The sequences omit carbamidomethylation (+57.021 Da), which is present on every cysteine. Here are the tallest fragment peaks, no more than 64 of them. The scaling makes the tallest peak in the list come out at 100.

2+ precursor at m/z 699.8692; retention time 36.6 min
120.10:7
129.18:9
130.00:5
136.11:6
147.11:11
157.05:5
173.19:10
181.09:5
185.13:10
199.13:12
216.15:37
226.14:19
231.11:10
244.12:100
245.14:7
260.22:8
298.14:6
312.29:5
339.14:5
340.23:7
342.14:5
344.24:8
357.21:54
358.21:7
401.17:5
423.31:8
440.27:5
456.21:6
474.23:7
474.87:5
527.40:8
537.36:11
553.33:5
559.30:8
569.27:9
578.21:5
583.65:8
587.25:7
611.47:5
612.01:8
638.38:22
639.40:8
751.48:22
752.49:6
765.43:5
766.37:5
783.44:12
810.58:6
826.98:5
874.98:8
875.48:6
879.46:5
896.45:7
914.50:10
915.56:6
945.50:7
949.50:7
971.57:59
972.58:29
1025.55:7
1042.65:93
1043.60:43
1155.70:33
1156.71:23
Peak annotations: 147.11 y1 +K | 260.22 y2 +I | 423.31 y3 +Y | 537.36 y4 +N | 638.38 y5 +T | 751.48 y6 +I | 914.50 y7 +Y | 971.57 y8 +G | 1042.65 y9 +A | 1155.70 y10 +I | 244.12 b2 +NE | 357.21 b3 +I | 129.18 y1-H2O | 896.45 y7-H2O | 1025.55 y9-NH3 | 226.14 b2-H2O | 339.14 b3-H2O | 340.23 b3-NH3 | 216.15 a2 | 136.11 imm(Y) | 358.21 b3 13C | 639.40 y5 13C | 752.49 y6 13C | 915.56 y7 13C | 972.58 y8 13C | 1043.60 y9 13C | 1156.71 y10 13C
Candidate: NEIAGYITNYIK
Conf.: secure, 99%
Other possibilities: none close
Modified residues: none
Elemental formula: C64H99N15O20
Error: +3.4 ppm
Intensity explained: 72%
Bonds covered: 10 of 11
From protein: Small ribosomal subunit protein eS17 (rps17e, A9A3R4)
Location: 43-54
Protein's organism: Nitrosopumilus maritimus
Order not fixed by the main ion series: N1-E2

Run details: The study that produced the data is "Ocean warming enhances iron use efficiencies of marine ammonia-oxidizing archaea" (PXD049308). Taxonomy: Nitrosopumilus maritimus SCM1. Recorded for this sample: strain: SCM1; material: whole cells; medium: trace metal clean medium with 1 mM ammonia. The proteins had been digested by trypsin. Instrument of acquisition: Orbitrap Fusion. Fragment m/z values are accurate only to about 0.5.